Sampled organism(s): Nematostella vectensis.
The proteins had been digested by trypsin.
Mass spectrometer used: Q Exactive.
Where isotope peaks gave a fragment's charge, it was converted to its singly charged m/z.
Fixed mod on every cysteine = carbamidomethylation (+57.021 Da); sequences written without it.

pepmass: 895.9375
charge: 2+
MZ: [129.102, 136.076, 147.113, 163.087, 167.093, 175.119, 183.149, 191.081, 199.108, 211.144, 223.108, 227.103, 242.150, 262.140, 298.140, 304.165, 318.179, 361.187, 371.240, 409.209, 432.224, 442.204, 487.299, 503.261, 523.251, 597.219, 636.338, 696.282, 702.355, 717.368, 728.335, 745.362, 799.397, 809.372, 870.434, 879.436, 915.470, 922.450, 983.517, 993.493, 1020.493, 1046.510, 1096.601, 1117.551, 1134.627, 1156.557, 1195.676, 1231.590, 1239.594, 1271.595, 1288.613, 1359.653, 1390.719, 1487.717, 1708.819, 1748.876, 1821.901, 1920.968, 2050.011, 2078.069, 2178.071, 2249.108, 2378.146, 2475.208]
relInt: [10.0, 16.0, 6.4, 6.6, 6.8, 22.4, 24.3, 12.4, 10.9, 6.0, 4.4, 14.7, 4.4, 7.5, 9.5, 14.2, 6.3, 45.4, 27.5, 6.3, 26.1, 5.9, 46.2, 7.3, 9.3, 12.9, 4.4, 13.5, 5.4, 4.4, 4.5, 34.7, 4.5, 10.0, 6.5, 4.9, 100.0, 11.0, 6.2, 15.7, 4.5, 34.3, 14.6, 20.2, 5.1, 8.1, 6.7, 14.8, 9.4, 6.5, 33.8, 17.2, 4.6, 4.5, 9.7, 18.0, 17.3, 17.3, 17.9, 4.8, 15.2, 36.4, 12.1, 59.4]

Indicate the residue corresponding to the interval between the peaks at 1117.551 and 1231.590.
Subtraction gives 114.039, which matches the residue mass of asparagine (N) (114.043).

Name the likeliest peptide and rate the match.
  [+43.0058]-FLGAAGNAMPTSCVPVR: 85%
  something unlisted: 15%

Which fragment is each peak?
163.087 -> a1, 175.119 -> y1, 191.081 -> b1, 199.108 -> internal-PT, 242.150 -> internal-LGA, 304.165 -> b2, 361.187 -> b3, 371.240 -> y3, 432.224 -> b4, 503.261 -> b5, 717.368 -> y6, 728.335 -> b8-NH3, 745.362 -> b8, 915.470 -> y8, 1046.510 -> y9, 1117.551 -> y10, 1231.590 -> y11, 1271.595 -> y12-NH3, 1288.613 -> y12, 1359.653 -> y13, 1487.717 -> y15

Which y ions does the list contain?
y1, y3, y6, y8, y9, y10, y11, y12, y13 and y15.

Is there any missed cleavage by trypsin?
None.

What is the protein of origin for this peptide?
UMOD/GP2/OIT3-like D8C domain-containing protein (NEMVEDRAFT_v1g239785, A7RPI3), residues 494 to 510 (not unique: other genes encoding it, 3).